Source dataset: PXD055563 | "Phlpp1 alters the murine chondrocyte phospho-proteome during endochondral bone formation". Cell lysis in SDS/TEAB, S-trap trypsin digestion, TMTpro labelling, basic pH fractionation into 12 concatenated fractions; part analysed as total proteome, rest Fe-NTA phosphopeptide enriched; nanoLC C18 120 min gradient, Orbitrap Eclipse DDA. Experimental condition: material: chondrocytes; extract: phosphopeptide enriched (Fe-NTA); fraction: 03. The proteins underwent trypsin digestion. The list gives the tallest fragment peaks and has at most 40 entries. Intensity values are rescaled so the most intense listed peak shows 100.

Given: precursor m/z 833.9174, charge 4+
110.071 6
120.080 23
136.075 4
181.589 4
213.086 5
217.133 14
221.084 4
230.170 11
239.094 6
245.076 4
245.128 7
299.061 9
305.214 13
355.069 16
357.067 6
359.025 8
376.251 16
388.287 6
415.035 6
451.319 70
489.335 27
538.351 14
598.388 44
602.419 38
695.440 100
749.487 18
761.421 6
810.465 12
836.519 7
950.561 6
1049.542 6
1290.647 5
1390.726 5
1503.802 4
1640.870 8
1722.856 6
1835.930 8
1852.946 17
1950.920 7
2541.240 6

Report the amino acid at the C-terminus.
K, that is, lysine.

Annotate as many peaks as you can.
110.071 (immonium H), 120.080 (immonium F), 213.086 (int(PD)), 217.133 (int(PF-CO)), 245.076 (int(ED)), 245.128 (int(PF)), 305.214 (intact tag), 376.251 (b1), 451.319 (y1), 489.335 (b2), 598.388 (y2), 602.419 (b3), 695.440 (y3), 749.487 (b4), 810.465 (y4), 836.519 (b5), 950.561 (b6), 1390.726 (b10-H3PO4), 1503.802 (b11-H3PO4), 1640.870 (b12-H3PO4), 1852.946 (b14-H3PO4), 1950.920 (b14)

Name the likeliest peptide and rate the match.
1) (+304.21)-ALLFSNNS(+79.97)QELHPDPFQAEDPFK(+304.21) | secure

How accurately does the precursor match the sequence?
The theoretical value, m/z 833.9176, yields a relative error of -0.2 ppm.

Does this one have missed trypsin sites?
Zero.

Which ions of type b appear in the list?
b1, b2, b3, b4, b5, b6 and b14.